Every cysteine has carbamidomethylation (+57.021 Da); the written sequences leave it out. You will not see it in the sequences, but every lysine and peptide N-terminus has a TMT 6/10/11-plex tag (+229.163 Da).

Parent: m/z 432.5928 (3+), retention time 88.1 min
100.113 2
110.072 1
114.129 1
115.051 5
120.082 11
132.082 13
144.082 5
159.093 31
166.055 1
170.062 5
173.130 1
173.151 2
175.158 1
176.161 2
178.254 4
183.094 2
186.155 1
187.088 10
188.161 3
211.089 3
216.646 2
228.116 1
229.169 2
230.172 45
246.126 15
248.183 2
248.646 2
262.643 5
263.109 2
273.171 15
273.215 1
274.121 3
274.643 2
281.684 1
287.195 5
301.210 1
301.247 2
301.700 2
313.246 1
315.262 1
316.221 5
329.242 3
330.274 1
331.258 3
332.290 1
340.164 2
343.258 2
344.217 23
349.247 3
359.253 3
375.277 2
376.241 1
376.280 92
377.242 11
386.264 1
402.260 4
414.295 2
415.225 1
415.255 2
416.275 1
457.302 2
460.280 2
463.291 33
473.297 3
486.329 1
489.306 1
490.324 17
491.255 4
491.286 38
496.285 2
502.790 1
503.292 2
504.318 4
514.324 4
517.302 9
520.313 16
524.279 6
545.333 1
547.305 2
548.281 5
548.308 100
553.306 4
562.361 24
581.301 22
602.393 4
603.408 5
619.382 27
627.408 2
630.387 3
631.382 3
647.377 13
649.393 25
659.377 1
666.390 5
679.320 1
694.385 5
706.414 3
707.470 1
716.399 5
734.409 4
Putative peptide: GGFGVSWK (confidence 99%)
Molecular formula: C56[13C]8H96N12[15N]2O14
Calculated mass: 1294.7440 Da
Mass error: +9.7 ppm
Matched intensity: 69%
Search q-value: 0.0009
Organism: Desulfitobacterium hafniense
Neutral mass: 1294.757 Da
What each peak is:
ion	m/z
y1	376.28
y2	562.36
y2++	281.68
y3	649.39
b1	287.20
b2	344.22
b3	491.29
b4	548.31
b5	647.38
b6	734.41
y1-NH3	359.25
y2-NH3	545.33
y2-NH3++	273.17
y3-H2O	631.38
y7-H2O++	496.29
b6-H2O	716.40
a2	316.22
a3	463.29
a4	520.31
a5	619.38
a6	706.41
SW-CO internal	246.13
SW internal	274.12
imm(F)	120.08
imm(W)	159.09
intact tag	230.17

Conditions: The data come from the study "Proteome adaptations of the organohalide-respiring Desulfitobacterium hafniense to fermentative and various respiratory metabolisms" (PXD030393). In terms of species, the sample is from Desulfitobacterium hafniense DCB-2. Recorded for this sample: strain: DCB-2; material: cells; extract: OFF-Gel peptide fraction; fraction: 12. Cleaved with trypsin. Acquisition details: instrument Orbitrap Fusion Lumos, fragmentation HCD.